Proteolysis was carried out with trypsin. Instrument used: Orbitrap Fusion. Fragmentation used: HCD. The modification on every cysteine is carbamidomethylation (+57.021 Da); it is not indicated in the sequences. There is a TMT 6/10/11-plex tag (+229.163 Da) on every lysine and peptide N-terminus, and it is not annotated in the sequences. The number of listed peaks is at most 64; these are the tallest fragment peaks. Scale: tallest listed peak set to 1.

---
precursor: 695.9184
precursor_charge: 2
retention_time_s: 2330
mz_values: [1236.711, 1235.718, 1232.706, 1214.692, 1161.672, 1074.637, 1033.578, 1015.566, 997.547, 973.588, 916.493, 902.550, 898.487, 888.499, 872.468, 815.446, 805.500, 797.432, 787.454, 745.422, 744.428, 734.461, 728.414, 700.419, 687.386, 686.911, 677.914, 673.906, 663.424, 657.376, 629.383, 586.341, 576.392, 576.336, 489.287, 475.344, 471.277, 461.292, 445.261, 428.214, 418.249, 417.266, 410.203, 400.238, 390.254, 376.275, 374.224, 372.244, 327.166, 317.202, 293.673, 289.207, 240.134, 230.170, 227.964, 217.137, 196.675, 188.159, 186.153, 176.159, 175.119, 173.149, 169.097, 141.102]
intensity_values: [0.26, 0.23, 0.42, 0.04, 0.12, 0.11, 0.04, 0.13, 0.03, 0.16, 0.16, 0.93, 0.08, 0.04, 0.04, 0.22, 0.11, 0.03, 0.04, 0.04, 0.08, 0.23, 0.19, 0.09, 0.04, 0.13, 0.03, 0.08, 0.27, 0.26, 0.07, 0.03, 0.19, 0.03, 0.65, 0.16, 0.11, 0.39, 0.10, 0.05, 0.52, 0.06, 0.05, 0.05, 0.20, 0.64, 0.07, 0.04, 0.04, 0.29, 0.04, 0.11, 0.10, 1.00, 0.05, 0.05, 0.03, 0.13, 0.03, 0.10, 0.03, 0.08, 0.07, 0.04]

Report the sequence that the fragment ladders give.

Precursor m/z = 695.9184, charge = 2+, neutral mass = 1389.822 Da.

Starting from water plus a proton (19.018), the y series reads from the C-terminus:
y1 376.275: +357.257 = K(+229.16)
y2 475.344: +99.069 = V
y3 576.392: +101.048 = T
y4 663.424: +87.032 = S
y5 734.461: +71.037 = A
y6 805.500: +71.039 = A
y7 902.550: +97.050 = P
y8 973.588: +71.038 = A
y9 1074.637: +101.049 = T
Last y -> MH+ (whole peptide): 316.19 = S with the terminal +229.16

Take a proton (1.007) as the start and read the b series from the N-terminus:
b1 317.202: +316.195 = S with the terminal +229.16
b2 418.249: +101.047 = T
b3 489.287: +71.038 = A
b4 586.341: +97.054 = P
b5 657.376: +71.035 = A
b6 728.414: +71.038 = A
b7 815.446: +87.032 = S
b8 916.493: +101.047 = T
b9 1015.566: +99.073 = V
Interval from the last b ion to the full peptide (MH+ less H2O): 357.25 = K(+229.16)

The match is the peptide STAPAASTVK. Its calculated mass is 1389.823 Da.

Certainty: 99%
Annotated peaks:
376.275,y1+
475.344,y2+
576.392,y3+
663.424,y4+
734.461,y5+
805.500,y6+
902.550,y7+
973.588,y8+
1074.637,y9+
317.202,b1+
418.249,b2+
489.287,b3+
586.341,b4+
657.376,b5+
728.414,b6+
815.446,b7+
916.493,b8+
1015.566,b9+
400.238,b2-H2O+
471.277,b3-H2O+
797.432,b7-H2O+
898.487,b8-H2O+
997.547,b9-H2O+
289.207,a1+
390.254,a2+
461.292,a3+
629.383,a5+
700.419,a6+
787.454,a7+
888.499,a8+
686.911,p-H2O++
141.102,internal AP-CO
169.097,internal AP
240.134,internal APA
327.166,internal PAAS
428.214,internal PAAST
230.170,whole tag